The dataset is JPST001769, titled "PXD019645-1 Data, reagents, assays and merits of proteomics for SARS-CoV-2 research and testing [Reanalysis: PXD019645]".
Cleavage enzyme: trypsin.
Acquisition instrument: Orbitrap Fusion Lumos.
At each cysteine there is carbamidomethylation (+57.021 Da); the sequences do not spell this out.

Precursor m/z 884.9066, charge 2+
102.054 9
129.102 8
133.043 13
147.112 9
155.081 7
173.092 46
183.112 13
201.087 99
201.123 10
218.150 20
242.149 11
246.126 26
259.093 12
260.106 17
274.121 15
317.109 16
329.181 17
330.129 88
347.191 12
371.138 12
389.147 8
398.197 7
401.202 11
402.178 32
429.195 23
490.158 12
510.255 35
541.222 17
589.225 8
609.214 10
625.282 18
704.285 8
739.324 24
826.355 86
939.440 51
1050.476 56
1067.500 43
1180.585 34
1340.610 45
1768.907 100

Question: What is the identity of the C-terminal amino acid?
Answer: K, lysine.

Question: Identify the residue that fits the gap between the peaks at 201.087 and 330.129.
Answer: The distance between the peaks is 129.042, which fits the residue mass of glutamate (E), 129.043.

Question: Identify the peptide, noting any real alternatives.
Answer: AEEVCIQISNDYEAK
Posterior probability: 0.99

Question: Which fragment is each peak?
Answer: 102.05 imm E, 129.10 y1-H2O+, 133.04 imm C(cam), 147.11 y1+, 173.09 a2+, 201.09 b2+, 201.12 y2-NH3+, 218.15 y2+, 242.15 int(IQ), 246.13 int(CI-CO), 259.09 int(EE), 260.11 int(VC), 274.12 int(CI), 317.11 int(SND), 329.18 y3-H2O+, 330.13 b3+, 347.19 y3+, 371.14 int(EVC-H2O), 389.15 int(EVC), 401.20 a4+, 402.18 int(CIQ), 429.20 b4+, 510.26 y4+, 589.23 b5+, 625.28 y5+, 739.32 y6+, 826.36 y7+, 939.44 y8+, 1050.48 y9-NH3+, 1067.50 y9+, 1180.59 y10+, 1340.61 y11+

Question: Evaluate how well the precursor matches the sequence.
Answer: That is an error of +0.1 ppm, since the calculated m/z is 884.9065.

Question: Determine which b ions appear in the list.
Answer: b2, b3, b4 and b5.

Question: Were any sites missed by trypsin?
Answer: There are none.